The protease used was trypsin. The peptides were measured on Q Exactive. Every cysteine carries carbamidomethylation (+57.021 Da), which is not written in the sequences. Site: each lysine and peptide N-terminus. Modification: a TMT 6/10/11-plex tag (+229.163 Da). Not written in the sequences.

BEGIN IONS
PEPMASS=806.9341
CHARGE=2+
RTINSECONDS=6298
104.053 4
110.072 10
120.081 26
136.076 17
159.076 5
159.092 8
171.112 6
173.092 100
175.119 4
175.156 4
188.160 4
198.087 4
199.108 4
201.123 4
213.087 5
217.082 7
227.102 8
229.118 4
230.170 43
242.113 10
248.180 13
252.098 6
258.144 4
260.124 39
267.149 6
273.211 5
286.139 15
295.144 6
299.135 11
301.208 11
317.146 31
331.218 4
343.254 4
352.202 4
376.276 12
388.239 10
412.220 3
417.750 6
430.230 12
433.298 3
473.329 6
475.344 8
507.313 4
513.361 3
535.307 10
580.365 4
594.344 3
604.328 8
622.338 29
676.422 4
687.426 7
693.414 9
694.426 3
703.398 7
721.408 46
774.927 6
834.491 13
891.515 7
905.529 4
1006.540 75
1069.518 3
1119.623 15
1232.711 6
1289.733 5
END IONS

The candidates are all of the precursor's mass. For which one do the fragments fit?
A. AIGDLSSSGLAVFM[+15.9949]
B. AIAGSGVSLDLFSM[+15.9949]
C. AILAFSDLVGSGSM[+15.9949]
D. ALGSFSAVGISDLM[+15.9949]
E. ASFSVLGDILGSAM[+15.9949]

Choice E, ASFSVLGDILGSAM[+15.9949]. Matched b and y ions stand at 1 for A, 1 for B, 1 for C, 1 for D and 11 for E.

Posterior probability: 90%
Fragment matches: Imm-M = 104.053 | Imm-F = 120.081 | y2-64 = 173.092 | tag ion = 230.170 | internal LGS = 258.144 | y3-64 = 260.124 | a1 = 273.211 | internal LGD = 286.139 | b1 = 301.208 | y4-64 = 317.146 | b2 = 388.239 | y5-64 = 430.230 | a3 = 507.313 | b3 = 535.307 | a4 = 594.344 | b4-18 = 604.328 | b4 = 622.338 | a5 = 693.414 | b5-18 = 703.398 | b5 = 721.408 | parent-64(2+) = 774.927 | b6 = 834.491 | b7 = 891.515 | b8 = 1006.540 | b9 = 1119.623 | b10 = 1232.711 | b11 = 1289.733